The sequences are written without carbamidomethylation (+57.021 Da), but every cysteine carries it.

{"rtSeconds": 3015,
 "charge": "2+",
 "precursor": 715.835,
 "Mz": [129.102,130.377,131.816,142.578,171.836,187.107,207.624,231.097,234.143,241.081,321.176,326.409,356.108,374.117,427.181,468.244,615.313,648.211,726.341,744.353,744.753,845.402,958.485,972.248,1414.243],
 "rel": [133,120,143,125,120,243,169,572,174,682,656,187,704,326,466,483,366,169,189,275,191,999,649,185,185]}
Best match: EEDVITEFFSSK (prob. 99%)
Calculated mass: 1429.6613 Da | Matched intensity: 73% | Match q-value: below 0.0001 | Taxon: Flavobacterium johnsoniae | Residues whose order the peaks leave open: E1-D3, S11-K12
Fragment assignments: 129.102 (y1-H2O); 231.097 (a2); 234.143 (y2); 241.081 (b2-H2O); 321.176 (y3); 356.108 (b3-H2O); 374.117 (b3); 468.244 (y4); 615.313 (y5); 726.341 (y6-H2O); 744.353 (y6); 845.402 (y7); 958.485 (y8)

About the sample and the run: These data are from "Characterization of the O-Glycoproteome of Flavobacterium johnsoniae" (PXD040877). The sample derives from Flavobacterium johnsoniae UW101. The sample: strain: UW101; extract: SDS-PAGE gel bands, trypsin digest. Proteins were subjected to digestion with trypsin. Analysis was carried out on Orbitrap Fusion Lumos.